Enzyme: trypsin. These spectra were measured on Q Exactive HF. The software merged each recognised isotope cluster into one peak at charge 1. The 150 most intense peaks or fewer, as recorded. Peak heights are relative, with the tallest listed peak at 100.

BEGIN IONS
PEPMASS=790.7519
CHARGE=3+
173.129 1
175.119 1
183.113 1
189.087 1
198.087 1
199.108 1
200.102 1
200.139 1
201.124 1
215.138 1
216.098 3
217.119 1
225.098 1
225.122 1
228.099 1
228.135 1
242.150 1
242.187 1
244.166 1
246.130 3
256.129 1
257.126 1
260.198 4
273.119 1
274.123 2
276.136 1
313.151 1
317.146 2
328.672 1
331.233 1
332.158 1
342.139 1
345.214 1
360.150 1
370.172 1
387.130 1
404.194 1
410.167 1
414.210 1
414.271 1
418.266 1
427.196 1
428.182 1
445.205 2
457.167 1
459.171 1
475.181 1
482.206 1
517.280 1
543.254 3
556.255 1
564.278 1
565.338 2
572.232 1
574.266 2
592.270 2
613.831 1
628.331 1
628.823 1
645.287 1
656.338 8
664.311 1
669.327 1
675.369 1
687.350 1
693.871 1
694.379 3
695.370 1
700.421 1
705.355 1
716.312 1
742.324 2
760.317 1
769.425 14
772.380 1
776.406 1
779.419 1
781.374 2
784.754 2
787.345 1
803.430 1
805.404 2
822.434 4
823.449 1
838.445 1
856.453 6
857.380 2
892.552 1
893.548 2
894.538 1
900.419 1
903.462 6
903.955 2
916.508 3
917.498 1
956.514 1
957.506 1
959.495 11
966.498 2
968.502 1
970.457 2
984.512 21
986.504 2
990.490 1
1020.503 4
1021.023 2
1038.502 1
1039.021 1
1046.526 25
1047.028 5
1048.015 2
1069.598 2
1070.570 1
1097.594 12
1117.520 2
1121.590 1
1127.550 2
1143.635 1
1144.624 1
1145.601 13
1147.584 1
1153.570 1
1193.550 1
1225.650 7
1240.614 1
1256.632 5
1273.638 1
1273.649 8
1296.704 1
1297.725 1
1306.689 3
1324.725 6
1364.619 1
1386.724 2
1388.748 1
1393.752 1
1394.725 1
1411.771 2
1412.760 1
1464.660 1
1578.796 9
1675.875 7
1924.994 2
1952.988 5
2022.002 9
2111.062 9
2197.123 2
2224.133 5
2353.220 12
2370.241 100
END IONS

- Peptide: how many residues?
  20 amino acid residues.

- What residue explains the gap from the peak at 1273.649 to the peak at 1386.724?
  The separation is 113.075, consistent with leucine or isoleucine (L/I) at residue mass 113.084.

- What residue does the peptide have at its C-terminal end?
  K (lysine).

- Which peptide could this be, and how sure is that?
    RQEELLSQIQVSHQEFSALK, probability 99%

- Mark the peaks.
  198.087 internal SQ-H2O, 200.139 internal QV-CO, 201.124 y4-NH3(2+), 216.098 internal SQ, 225.098 internal SH, 228.135 internal QV, 242.150 internal QI, 242.187 y2-H2O, 260.198 y2, 328.672 b5(2+), 331.233 y3, 414.210 b3, 418.266 y4, 543.254 b4, 565.338 y5, 628.331 y11-H2O(2+), 628.823 y11-NH3(2+), 656.338 b5, 693.871 y12(2+), 694.379 y6, 769.425 b6, 784.754 precursor-H2O(3+), 805.404 y7-NH3, 822.434 y7, 838.445 b7-H2O, 856.453 b7, 903.462 b15(2+), 956.514 a8, 959.495 y8, 966.498 b8-H2O, 984.512 b8, 1020.503 b17(2+), 1046.526 y9, 1069.598 a9, 1097.594 b9, 1145.601 y10, 1225.650 b10, 1256.632 y11-NH3, 1273.649 y11, 1324.725 b11, 1386.724 y12, 1393.752 b12-H2O, 1394.725 b12-NH3, 1411.771 b12, 1924.994 a16, 1952.988 b16, 2022.002 b17-H2O, 2111.062 b18, 2197.123 y19-NH3, 2224.133 b19, 2370.241 precursor

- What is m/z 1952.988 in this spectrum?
  Ion b16 is the peak at m/z 1952.988: the first 16 residues (RQEELLSQIQVSHQEF), charge 1+.

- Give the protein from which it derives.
  Programmed cell death 6-interacting protein (pdcd6ip, A0A8M2B6D5), residues 623 to 642.

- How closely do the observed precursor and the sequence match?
  Theory gives m/z 790.7519; the error is then 0.0 ppm.